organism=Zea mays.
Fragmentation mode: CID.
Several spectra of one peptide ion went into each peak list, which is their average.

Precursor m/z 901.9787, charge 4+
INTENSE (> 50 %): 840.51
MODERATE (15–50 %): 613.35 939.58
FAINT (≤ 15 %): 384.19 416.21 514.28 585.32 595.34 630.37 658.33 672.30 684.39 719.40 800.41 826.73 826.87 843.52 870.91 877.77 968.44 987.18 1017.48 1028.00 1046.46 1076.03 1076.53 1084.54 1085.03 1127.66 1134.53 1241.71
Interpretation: TLVEAVADSC[Carbamidomethyl]PEAFIHIISNPVNSTVPIAAEVLK [0.90]
Mods: carbamidomethylation on C10; Calculated mass: 3603.8858 Da; Residues whose order the peaks leave open: T1-A5, D8-C10, P11-H16, I17-N20, P21-V22, S24-T25, P27-I28, A29-K34
Assigned peaks: 840.51 y8; 613.35 b6; 939.58 y9; 1076.53 b20-NH3²⁺ M+1; 514.28 b5; 684.39 b7; 1241.71 y12; 1085.03 b20²⁺ M+1; 630.37 y6; 719.40 y14²⁺; 1076.03 b20-NH3²⁺; 870.91 b16²⁺; 1127.66 y11; 1084.54 b20²⁺; 1046.46 b10; 595.34 b6-H2O